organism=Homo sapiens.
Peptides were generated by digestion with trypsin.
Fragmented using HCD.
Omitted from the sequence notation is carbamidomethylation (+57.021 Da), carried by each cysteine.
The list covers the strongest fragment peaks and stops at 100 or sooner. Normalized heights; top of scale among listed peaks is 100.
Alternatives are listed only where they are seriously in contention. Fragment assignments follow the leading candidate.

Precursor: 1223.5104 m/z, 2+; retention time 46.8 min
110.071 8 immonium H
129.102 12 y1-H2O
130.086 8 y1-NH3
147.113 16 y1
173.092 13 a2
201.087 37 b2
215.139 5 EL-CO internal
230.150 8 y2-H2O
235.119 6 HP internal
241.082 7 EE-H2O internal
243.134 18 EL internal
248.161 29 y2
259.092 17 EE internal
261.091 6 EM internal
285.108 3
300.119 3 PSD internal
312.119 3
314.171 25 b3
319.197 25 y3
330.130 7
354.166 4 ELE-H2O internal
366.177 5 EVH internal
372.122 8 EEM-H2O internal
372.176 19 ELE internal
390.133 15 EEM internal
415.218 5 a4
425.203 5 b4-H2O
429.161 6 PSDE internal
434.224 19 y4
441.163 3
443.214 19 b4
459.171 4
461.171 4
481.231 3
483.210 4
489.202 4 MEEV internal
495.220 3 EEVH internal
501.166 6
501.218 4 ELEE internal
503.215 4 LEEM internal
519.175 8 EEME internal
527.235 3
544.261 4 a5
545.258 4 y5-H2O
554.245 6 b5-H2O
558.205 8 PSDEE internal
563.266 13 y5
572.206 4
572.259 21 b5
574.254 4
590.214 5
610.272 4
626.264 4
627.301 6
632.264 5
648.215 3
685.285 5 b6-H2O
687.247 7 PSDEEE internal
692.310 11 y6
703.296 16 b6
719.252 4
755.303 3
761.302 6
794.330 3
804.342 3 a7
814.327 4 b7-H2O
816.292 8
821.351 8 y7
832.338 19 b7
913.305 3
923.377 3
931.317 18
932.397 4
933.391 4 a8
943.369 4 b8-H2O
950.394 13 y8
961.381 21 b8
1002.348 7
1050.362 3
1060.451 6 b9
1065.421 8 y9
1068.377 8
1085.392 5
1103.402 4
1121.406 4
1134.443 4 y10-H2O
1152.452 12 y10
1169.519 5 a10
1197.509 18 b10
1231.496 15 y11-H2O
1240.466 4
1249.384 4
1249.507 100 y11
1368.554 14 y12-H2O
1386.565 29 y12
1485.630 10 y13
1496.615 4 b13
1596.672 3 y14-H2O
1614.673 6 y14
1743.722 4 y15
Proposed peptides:
  AELEEMEEVHPSDEEEEDATK 99%
Modifications: none | Molecular formula: C99H152N24O46S | Error: +2.0 ppm | Matched intensity: 82% | Source protein: Microtubule-associated protein 1A (MAP1A, P78559) | Protein's organism: Homo sapiens | Measured neutral mass: 2445.006 Da | Order taken from the database: A1-E2